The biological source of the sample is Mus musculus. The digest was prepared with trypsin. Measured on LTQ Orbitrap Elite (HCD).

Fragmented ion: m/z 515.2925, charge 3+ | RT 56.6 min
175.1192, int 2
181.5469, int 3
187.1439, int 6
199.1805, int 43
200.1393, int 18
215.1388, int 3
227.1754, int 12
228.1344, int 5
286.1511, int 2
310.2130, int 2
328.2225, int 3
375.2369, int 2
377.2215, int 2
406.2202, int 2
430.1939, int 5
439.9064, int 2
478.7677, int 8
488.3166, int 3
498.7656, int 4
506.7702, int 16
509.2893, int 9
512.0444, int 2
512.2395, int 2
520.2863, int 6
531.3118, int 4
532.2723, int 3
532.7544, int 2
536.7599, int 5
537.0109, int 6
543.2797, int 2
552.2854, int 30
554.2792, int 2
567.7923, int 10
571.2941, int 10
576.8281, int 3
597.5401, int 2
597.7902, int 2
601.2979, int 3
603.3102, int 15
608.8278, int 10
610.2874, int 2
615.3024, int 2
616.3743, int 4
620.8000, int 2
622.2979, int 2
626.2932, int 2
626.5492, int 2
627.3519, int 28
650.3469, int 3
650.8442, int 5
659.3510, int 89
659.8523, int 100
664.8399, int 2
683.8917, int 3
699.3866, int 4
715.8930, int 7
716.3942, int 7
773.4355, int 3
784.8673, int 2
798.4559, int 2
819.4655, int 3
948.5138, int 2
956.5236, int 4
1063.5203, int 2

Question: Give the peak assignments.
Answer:
175.1192: y1
571.2941: y5
286.1511: y5 2+
699.3866: y6
798.4559: y7
956.5236: y9
478.7677: y9 2+
552.2854: y10 2+
608.8278: y11 2+
406.2202: y11 3+
659.3510: y12 2+
439.9064: y12 3+
715.8930: y13 2+
227.1754: b2
328.2225: b3
520.2863: y10-CH4SO 2+
543.2797: y10-H2O 2+
576.8281: y11-CH4SO 2+
650.3469: y12-H2O 2+
650.8442: y12-NH3 2+
683.8917: y13-CH4SO 2+
310.2130: b3-H2O
627.3519: b6-H2O
199.1805: a2
509.2893: precursor-H2O 3+
187.1439: int(IT-CO)
215.1388: int(IT)
659.8523: y12 2+ 13C
716.3942: y13 2+ 13C

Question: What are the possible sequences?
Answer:
- LITIM(+15.99)GTVKPNANR 99%